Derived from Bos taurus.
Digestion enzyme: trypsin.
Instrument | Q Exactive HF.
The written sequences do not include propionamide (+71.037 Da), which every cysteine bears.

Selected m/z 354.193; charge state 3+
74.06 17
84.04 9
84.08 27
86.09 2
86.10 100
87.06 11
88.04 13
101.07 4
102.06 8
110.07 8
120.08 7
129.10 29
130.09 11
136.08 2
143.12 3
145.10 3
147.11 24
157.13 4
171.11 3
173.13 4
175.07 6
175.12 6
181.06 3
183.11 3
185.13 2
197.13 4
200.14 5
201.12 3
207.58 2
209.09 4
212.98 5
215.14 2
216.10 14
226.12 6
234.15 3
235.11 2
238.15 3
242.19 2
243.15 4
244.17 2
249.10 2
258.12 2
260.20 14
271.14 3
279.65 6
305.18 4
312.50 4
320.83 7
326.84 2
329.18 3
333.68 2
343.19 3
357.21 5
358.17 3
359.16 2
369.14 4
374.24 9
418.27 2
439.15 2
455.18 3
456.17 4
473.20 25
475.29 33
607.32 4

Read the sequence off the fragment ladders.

The precursor, m/z 354.193 with charge state 3+, has neutral mass 1059.557 Da.

Take water plus a proton (19.018) as the start and read the y series from the C-terminus:
y1 147.11: +128.09 = K
y2 260.20: +113.09 = L/I
y3 374.24: +114.04 = N
y4 475.29: +101.05 = T
Beyond the last y ion, up to the whole peptide (MH+): 585.27 = a stretch that the mass alone does not identify

b ladder, starting at 1.007 for a proton, read from the N-terminus:
b2 243.15: +242.14 = tentatively E + L/I, or K + N, order unknown
b3 358.17: +115.02 = D
b4 473.20: +115.03 = D

Across the two ladders, b 473.20 to the complement of y 475.29: 113.08 = L/I

So far the sequence reads {242.14}DDLTNLK, with masses in place of the unread parts. L stands for leucine or isoleucine, which have the same mass.

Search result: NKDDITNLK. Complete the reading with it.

The gap of 242.14 is NK, calculated 242.138.
Its calculated mass is 1059.556 Da, and the precursor gives 1059.557.

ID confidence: very strong, 99%
Peak assignments: 147.11 is y1; 74.06 is y1²⁺; 260.20 is y2; 374.24 is y3; 475.29 is y4; 238.15 is y4²⁺; 243.15 is b2; 358.17 is b3; 473.20 is b4; 129.10 is y1-H2O; 130.09 is y1-NH3; 242.19 is y2-H2O; 357.21 is y3-NH3; 226.12 is b2-NH3; 455.18 is b4-H2O; 456.17 is b4-NH3; 87.06 is a1; 197.13 is internal IT-H2O; 215.14 is internal IT; 216.10 is internal TN; 329.18 is internal ITN; 84.08 is immonium K-NH3; 86.10 is immonium L/I; 88.04 is immonium D